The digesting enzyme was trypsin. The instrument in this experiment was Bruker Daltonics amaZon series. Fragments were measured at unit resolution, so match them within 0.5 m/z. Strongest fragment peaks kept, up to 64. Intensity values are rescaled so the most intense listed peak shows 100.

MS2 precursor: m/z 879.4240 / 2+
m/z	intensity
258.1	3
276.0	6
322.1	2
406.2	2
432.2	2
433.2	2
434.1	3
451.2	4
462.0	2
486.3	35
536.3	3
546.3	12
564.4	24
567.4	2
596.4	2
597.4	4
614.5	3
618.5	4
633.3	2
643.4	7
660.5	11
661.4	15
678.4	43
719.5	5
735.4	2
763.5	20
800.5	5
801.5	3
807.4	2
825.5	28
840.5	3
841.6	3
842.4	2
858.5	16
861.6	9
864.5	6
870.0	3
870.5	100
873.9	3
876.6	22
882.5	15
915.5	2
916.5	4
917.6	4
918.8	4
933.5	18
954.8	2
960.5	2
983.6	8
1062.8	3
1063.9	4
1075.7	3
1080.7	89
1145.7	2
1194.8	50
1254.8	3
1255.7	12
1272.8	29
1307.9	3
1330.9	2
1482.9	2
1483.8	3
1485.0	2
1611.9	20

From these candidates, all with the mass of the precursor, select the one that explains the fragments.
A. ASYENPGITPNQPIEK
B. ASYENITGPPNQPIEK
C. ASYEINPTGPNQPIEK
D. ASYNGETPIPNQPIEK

C - ASYEINPTGPNQPIEK. The b and y ion matches total 14 for A, 16 for B, 20 for C and 12 for D.

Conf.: firm
Peak annotations:
- 486.3: y4
- 614.5: y5
- 825.5: y7
- 882.5: y8
- 983.6: y9
- 1080.7: y10
- 1194.8: y11
- 1307.9: y12
- 800.5: y14++
- 322.1: b3
- 451.2: b4
- 564.4: b5
- 678.4: b6
- 876.6: b8
- 933.5: b9
- 1272.8: b12
- 1482.9: b14
- 1611.9: b15
- 596.4: y5-H2O
- 597.4: y5-NH3
- 864.5: y8-H2O
- 1062.8: y10-H2O
- 546.3: b5-H2O
- 660.5: b6-H2O
- 661.4: b6-NH3
- 858.5: b8-H2O
- 915.5: b9-H2O
- 916.5: b9-NH3
- 1254.8: b12-H2O
- 1255.7: b12-NH3
- 536.3: a5
- 870.5: precursor-H2O++